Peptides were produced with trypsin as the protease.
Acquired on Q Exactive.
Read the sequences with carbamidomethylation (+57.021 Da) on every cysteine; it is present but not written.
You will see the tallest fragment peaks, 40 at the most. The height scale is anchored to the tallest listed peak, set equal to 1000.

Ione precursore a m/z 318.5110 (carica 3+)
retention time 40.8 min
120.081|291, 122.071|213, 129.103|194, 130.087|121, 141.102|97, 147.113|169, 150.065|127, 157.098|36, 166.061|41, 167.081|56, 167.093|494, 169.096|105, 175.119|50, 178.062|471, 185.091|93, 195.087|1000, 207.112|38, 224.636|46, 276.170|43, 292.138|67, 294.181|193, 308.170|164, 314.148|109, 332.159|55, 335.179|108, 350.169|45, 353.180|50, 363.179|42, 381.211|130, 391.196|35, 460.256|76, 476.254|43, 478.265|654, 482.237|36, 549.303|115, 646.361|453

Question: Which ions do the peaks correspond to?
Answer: 147.11: y1 +K | 294.18: y2 +F | 381.21: y3 +S | 478.27: y4 +P | 549.30: y5 +A | 646.36: y6 +P | 308.17: b3 +IGH | 476.25: b5 +PA | 129.10: y1-H2O | 130.09: y1-NH3 | 276.17: y2-H2O | 460.26: y4-H2O | 292.14: internal-GHP | 314.15: internal-PSF-H2O | 332.16: internal-PSF | 353.18: internal-PAPS | 363.18: internal-GHPA | 120.08: immonium F

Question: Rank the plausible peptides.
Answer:
  IGHPAPSFK 99%

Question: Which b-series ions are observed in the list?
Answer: b3 and b5.